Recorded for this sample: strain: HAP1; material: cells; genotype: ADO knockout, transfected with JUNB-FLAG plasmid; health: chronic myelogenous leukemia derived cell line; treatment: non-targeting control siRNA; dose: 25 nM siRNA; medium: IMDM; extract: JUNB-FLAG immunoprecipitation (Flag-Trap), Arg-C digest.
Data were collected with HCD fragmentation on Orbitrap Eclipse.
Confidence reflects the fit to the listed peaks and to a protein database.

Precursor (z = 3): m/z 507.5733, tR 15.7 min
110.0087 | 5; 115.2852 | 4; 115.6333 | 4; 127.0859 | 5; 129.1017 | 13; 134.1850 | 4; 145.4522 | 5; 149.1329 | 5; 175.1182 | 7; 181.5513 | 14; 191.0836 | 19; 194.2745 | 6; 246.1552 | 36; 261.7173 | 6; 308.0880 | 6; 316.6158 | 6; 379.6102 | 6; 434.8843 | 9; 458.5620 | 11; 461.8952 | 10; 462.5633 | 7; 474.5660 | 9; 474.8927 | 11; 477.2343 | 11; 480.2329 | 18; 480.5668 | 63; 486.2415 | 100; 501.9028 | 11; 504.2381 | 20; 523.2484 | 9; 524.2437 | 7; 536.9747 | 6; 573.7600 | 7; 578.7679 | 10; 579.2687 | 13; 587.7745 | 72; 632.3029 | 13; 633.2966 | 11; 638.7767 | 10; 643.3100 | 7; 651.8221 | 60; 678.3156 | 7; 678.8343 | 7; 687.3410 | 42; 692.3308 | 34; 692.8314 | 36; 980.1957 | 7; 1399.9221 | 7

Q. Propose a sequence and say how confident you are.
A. M(ox)AKERQEQEEAR
Chance of being right: 0.99

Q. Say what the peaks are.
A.
175.1182 → y1
191.0836 → a2
246.1552 → y2
434.8843 → y10³⁺
458.5620 → y11³⁺
486.2415 → parent-CH4SO³⁺
501.9028 → parent-NH3³⁺
504.2381 → y4
523.2484 → y8²⁺
573.7600 → b9²⁺
578.7679 → y9-H2O²⁺
579.2687 → y9-NH3²⁺
587.7745 → y9²⁺
632.3029 → y5
643.3100 → y10-NH3²⁺
651.8221 → y10²⁺
678.8343 → y11-NH3²⁺
687.3410 → y11²⁺